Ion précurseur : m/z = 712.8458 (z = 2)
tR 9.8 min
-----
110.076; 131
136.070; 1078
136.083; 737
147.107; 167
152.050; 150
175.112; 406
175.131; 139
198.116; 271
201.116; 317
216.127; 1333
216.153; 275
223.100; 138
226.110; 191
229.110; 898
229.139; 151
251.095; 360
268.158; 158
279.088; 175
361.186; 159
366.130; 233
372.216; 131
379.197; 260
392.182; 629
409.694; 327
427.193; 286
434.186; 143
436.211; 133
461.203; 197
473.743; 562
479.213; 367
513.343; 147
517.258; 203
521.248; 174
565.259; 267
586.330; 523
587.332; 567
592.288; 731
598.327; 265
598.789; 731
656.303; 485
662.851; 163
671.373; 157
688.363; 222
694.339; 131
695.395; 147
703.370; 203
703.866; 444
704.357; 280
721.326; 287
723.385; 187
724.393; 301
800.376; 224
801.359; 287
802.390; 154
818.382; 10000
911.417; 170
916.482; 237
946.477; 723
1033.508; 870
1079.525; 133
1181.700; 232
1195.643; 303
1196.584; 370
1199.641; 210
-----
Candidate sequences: {"IDYSKPEATNMR": "high"}
Formula: C60H97N17O21S
Intensity explained: 57%
Cleavages seen: 8 of 11
Protein: Deoxyhypusine synthase (DYS1, P38791)
Organism: Saccharomyces cerevisiae
Order not fixed by the main ion series: T9-R12
Explained peaks: internal YSK-H2O at 361.186, internal DYS at 366.130, internal YSK at 379.197, b3 at 392.182, y7 2+ at 409.694, b4-H2O at 461.203, y8 2+ at 473.743, b4 at 479.213, y9 2+ at 517.258, y4 at 521.248, y5 at 592.288, y10 2+ at 598.789, y11 2+ at 656.303, b6 at 704.357, y6 at 721.326, y7-H2O at 800.376, y7-NH3 at 801.359, y7 at 818.382, y8 at 946.477, y9 at 1033.508

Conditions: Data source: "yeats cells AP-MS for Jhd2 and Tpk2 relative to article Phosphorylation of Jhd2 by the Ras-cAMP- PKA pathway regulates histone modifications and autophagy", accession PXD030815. Sample: Saccharomyces cerevisiae. Experimental condition: material: affinity-purified protein complexes from cell lysate; medium: YPD rich medium; time: grown to OD600 1.0; extract: anti-FLAG or IgG bead affinity purification, on-bead trypsin digest. Digestion of the proteins employed trypsin. Instrument = Q Exactive HF; fragmentation = HCD.